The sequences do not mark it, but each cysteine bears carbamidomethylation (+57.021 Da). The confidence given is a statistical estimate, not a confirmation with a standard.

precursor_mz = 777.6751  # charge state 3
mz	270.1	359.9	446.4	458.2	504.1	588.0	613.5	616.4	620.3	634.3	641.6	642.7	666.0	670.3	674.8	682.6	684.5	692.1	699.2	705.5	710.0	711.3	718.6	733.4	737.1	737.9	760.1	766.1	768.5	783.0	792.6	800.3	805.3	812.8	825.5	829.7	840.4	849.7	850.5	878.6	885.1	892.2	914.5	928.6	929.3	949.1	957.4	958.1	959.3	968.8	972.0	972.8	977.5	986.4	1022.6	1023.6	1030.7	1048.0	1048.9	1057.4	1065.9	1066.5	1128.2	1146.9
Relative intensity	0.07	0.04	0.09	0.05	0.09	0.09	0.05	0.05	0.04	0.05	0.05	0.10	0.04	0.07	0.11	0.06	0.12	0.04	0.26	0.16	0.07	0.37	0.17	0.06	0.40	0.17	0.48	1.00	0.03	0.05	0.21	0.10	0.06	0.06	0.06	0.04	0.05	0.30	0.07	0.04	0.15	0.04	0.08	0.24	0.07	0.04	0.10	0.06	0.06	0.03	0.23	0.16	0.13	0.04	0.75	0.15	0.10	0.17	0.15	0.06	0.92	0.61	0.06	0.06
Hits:
* SLSTSSADFSQRDDTNDGSGGAR (99%)
Modified residues: none; Monoisotopic mass: 2330.0007 Da; Error: +1.2 ppm; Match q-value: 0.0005; Organism: Mus musculus; Neutral mass: 2330.003 Da
Peak labels: b3-H2O+ 270.1, b5-H2O+ 458.2, y6+ 504.1, y13++ 674.8, b13++ 692.1, y21+++ 711.3, y14++ 718.6, y8+ 733.4, b15++ 800.3, y16++ 849.7, y17++ 885.1, b17++ 914.5, y18++ 928.6, y19++ 972.0, b19-H2O++ 977.5, b19++ 986.4, y20++ 1022.6, y21++ 1065.9

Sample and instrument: Species listed for the study: Mus musculus and Rattus norvegicus. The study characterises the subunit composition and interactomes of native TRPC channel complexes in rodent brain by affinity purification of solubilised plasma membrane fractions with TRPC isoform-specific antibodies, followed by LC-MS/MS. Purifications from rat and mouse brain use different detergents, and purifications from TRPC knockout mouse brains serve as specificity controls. The sample: material: brain plasma membrane-enriched fraction; genotype: wild type; extract: solubilised in ComplexioLyte CL-91. Proteins were cut into peptides with trypsin. Low-resolution MS/MS; allow 0.5 m/z on fragment masses.